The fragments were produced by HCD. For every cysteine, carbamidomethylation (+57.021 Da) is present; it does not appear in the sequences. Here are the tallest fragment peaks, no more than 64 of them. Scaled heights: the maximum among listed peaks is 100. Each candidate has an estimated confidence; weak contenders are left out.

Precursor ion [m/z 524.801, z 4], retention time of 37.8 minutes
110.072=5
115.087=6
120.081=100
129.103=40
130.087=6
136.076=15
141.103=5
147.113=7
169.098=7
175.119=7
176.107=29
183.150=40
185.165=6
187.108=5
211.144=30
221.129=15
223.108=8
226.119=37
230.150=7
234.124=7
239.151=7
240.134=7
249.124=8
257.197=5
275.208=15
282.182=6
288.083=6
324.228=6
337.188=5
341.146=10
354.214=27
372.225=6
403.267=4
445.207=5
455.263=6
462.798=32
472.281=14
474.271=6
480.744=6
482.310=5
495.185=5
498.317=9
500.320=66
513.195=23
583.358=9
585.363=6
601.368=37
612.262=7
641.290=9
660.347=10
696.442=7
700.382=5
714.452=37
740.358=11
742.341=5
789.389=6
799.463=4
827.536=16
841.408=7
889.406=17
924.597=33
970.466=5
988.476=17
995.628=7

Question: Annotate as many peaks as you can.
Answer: 120.081 is Imm-F | 129.103 is y_1-H2O | 130.087 is y_1-NH3 | 141.103 is int. AP-CO | 147.113 is y_1 | 169.098 is int. AP | 183.150 is int. PL-CO | 211.144 is int. PL | 221.129 is a_2 | 226.119 is int. PQ | 230.150 is int. TK | 249.124 is b_2 | 257.197 is y_2-H2O | 275.208 is y_2 | 282.182 is int. IAP | 288.083 is int. DGD | 324.228 is int. PLI | 341.146 is int. PQD | 354.214 is int. KPQ | 403.267 is y_3 | 445.207 is b_8^2+ | 455.263 is int. TKPQ | 462.798 is y_8^2+ | 474.271 is b_4 | 482.310 is y_4-H2O | 498.317 is y_9^2+ | 500.320 is y_4 | 513.195 is int. PQDGD | 583.358 is y_5-H2O | 601.368 is y_5 | 612.262 is int. PQDGDV | 696.442 is y_6-H2O | 714.452 is y_6 | 827.536 is y_7 | 889.406 is b_8 | 924.597 is y_8 | 970.466 is b_9-H2O | 988.476 is b_9 | 995.628 is y_9

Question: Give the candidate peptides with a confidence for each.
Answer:
- FTKPQDGDVIAPLITPQKK (confidence 99%)

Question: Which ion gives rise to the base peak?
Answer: m/z 120.081 represents Imm-F, namely the immonium ion of phenylalanine.

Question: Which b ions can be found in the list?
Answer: b2, b4, b8 and b9.

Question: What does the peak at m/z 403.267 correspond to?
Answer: The annotation at m/z 403.267 is y_3, which stands for the last 3 residues (QKK), charge 1+.

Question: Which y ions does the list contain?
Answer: y1, y2, y3, y4, y5, y6, y7, y8 and y9.